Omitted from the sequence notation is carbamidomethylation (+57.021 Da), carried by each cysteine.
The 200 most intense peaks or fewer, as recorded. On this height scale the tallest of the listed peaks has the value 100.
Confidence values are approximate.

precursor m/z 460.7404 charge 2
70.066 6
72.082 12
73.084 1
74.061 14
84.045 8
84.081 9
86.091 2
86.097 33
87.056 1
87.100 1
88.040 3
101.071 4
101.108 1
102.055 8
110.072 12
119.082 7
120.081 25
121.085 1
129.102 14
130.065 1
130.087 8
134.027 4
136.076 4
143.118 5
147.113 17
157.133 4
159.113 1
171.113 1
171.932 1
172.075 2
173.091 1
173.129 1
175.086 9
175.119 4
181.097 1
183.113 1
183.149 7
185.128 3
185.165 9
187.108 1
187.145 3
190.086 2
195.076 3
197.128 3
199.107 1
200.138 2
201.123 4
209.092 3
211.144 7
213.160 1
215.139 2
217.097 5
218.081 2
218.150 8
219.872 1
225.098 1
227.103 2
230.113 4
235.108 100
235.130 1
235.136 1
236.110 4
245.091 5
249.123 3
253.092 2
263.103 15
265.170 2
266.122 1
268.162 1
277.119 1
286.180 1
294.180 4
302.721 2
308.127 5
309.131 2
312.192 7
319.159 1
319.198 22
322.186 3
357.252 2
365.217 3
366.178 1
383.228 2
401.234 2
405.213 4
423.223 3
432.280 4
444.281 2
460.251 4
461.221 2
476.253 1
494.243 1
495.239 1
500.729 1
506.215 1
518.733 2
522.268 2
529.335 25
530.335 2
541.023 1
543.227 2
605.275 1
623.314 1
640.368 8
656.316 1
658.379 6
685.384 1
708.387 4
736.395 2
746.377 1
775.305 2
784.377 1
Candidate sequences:
#1 DFEPITAK: 99%
Modified residues: none
Precursor error: +1.2 ppm
Matched intensity: 69%
Cleavages seen: 6 of 7
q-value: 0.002
Measured neutral mass: 919.466 Da
Order taken from the database: D1-F2
Peak identities: y1 147.113 | y2 218.150 | y3 319.198 | y4 432.280 | y5 529.335 | y5(2+) 265.170 | y6 658.379 | b2 263.103 | y1-H2O 129.102 | y1-NH3 130.087 | y2-H2O 200.138 | y2-NH3 201.123 | y6-H2O 640.368 | b2-H2O 245.091 | a1 88.040 | a2 235.108 | internal-TA 173.091 | internal-PI-CO 183.149 | internal-IT-CO 187.145 | internal-IT-H2O 197.128 | internal-EP-CO 199.107 | internal-EP-H2O 209.092 | internal-PI 211.144 | internal-IT 215.139 | internal-EP 227.103 | internal-FE-CO 249.123 | internal-FE 277.119 | internal-PIT-H2O 294.180 | internal-PIT 312.192 | internal-PITA 383.228 | immonium P 70.066 | immonium T 74.061 | immonium E-H2O 84.045 | immonium K-NH3 84.081 | immonium L/I 86.097 | immonium K 101.108 | immonium E 102.055 | immonium F 120.081 | immonium L/I iso1 87.100 | immonium F iso1 121.085 | a2 iso1 236.110 | y5 iso1 530.335

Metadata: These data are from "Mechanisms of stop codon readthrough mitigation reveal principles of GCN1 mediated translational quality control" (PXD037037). Organisms in this study: Caenorhabditis elegans and Homo sapiens. Protein digestion was performed with trypsin. MS2 spectra: HCD, acquired on Q Exactive HF.